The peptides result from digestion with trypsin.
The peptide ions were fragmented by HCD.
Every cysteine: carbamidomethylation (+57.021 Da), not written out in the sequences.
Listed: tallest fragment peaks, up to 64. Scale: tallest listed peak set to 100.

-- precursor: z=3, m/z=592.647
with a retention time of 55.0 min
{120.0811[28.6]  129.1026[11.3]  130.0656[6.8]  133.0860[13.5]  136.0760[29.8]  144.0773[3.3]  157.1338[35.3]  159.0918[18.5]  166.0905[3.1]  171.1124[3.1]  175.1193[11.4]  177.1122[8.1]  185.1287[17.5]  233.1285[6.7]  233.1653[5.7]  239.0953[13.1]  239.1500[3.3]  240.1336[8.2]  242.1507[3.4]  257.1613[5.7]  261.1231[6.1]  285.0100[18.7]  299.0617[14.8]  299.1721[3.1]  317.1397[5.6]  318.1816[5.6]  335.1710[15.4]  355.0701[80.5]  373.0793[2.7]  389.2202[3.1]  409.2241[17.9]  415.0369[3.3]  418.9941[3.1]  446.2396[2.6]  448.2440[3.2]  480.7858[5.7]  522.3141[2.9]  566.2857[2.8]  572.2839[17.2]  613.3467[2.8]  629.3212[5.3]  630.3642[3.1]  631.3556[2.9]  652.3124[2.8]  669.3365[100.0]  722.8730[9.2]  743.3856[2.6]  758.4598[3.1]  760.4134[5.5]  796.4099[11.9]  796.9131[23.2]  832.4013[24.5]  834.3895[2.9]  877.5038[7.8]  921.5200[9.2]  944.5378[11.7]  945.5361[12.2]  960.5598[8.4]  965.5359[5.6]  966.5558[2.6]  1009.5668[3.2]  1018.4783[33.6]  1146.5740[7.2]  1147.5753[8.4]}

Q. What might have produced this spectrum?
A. ALFGLQKWYPYYAR
Match probability: 0.99
Competing matches: none in contention

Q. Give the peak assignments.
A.
* 175.1193 = y1
* 409.2241 = y3
* 572.2839 = y4
* 669.3365 = y5
* 335.1710 = y5^2
* 832.4013 = y6
* 1018.4783 = y7
* 1146.5740 = y8
* 722.8730 = y11^2
* 796.4099 = y12^2
* 185.1287 = b2
* 389.2202 = b4
* 630.3642 = b6
* 758.4598 = b7
* 944.5378 = b8
* 652.3124 = y5-NH3
* 157.1338 = a2
* 171.1124 = int GL
* 233.1285 = int YP-CO
* 242.1507 = int LQ
* 257.1613 = int QK
* 261.1231 = int YP
* 299.1721 = int GLQ
* 318.1816 = int LFG
* 446.2396 = int FGLQ
* 120.0811 = imm F
* 136.0760 = imm Y
* 159.0918 = imm W
* 945.5361 = b8 iso1
* 1147.5753 = y8 iso1